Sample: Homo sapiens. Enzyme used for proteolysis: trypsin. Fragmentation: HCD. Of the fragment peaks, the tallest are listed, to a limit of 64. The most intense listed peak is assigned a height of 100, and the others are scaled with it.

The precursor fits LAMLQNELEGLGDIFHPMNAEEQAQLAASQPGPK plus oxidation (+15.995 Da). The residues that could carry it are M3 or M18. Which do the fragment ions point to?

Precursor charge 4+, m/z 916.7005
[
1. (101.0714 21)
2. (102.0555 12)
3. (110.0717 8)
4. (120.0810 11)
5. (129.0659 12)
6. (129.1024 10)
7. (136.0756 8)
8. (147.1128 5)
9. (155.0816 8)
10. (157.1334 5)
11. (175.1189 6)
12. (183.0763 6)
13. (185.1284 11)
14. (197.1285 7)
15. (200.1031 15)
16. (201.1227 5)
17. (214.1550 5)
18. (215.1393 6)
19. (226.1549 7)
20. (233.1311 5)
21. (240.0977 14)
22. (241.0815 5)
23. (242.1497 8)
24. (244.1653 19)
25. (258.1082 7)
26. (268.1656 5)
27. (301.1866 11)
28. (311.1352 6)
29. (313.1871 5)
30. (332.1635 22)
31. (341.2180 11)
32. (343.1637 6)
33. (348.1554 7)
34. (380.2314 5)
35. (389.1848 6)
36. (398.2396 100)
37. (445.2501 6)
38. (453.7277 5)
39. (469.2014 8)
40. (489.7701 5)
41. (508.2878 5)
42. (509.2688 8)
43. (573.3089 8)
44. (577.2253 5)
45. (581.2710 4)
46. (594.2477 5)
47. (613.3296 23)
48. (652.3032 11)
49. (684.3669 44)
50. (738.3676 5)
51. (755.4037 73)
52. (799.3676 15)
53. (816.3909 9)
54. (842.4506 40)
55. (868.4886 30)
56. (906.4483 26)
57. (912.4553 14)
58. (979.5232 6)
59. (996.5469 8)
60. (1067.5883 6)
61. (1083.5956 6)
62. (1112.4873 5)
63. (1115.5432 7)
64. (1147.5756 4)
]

When tested against b3 at 332.1635, b5 at 573.3089 and b7 at 816.3909, the placement at M3 holds and the placement at M18 does not. The site is M3, that is, LAM[Oxidation]LQNELEGLGDIFHPMNAEEQAQLAASQPGPK.

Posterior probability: 99%
Fragment assignments: 398.2396 -> y4; 755.4037 -> y8; 684.3669 -> y7; 868.4886 -> y9; 613.3296 -> y6; 332.1635 -> b3; 101.0714 -> immonium Q; 244.1653 -> y2; 200.1031 -> internal QA; 799.3676 -> b7-NH3; 240.0977 -> internal EQ-H2O; 102.0555 -> immonium E; 120.0810 -> immonium F; 301.1866 -> y3; 185.1284 -> b2; 129.1024 -> y1-H2O; 816.3909 -> b7; 509.2688 -> y5-NH3; 110.0717 -> immonium H; 996.5469 -> y10; 155.0816 -> internal PG; 573.3089 -> b5; 242.1497 -> internal LQ; 1115.5432 -> b10; 258.1082 -> internal EQ; 226.1549 -> y2-H2O; 1067.5883 -> y11; 445.2501 -> b4; 979.5232 -> y10-NH3; 389.1848 -> internal M[Oxidation]LQ; 343.1637 -> internal GLGD; 380.2314 -> y4-H2O; 489.7701 -> y10-H2O++; 313.1871 -> internal AQL; 157.1334 -> a2; 147.1128 -> y1; 268.1656 -> b3-CH4SO; 214.1550 -> internal LQ-CO